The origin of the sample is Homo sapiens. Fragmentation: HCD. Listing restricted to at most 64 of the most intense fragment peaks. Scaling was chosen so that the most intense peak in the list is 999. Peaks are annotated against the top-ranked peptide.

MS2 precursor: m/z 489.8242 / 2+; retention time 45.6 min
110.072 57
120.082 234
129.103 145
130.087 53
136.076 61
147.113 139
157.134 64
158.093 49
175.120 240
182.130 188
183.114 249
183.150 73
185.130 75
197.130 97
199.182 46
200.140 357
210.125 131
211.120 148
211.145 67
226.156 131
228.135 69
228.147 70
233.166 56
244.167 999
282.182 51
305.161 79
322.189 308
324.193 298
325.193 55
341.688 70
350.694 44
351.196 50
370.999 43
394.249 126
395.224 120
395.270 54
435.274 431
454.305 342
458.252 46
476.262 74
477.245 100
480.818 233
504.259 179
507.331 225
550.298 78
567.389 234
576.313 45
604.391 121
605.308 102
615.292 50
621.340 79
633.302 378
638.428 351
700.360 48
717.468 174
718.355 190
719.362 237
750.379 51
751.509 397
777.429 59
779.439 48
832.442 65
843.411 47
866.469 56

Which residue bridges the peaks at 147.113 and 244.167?
Between the peaks lies a gap of 97.054, matching proline (P), for which the residue mass is 97.053.

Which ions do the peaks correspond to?
y(1) 147.113; y(2) 244.167; y(4) 454.305; y(5) 567.389; y(6) 638.428; y(7) 751.509; b(2) 228.135; y(1)-H2O 129.103; y(1)-NH3 130.087; y(2)-H2O 226.156; b(2)-H2O 210.125; b(3)-NH3 324.193; b(4)-H2O 394.249; b(5)-H2O 507.331; b(6)-H2O 604.391; b(7)-H2O 717.468; a(2) 200.140; precursor-H2O²⁺ 480.818; int. LA-CO 157.134; int. LP-CO 183.150; int. LA 185.130; int. LP 211.145; int. ALP 282.182

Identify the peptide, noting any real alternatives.
QVLALPIPK (99%)

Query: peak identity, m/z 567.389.
The ion at m/z 567.389 is y(5), corresponding to the last 5 residues (LPIPK), charge 1+.

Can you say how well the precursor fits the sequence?
A theoretical m/z of 489.8210 puts the error at +6.6 ppm.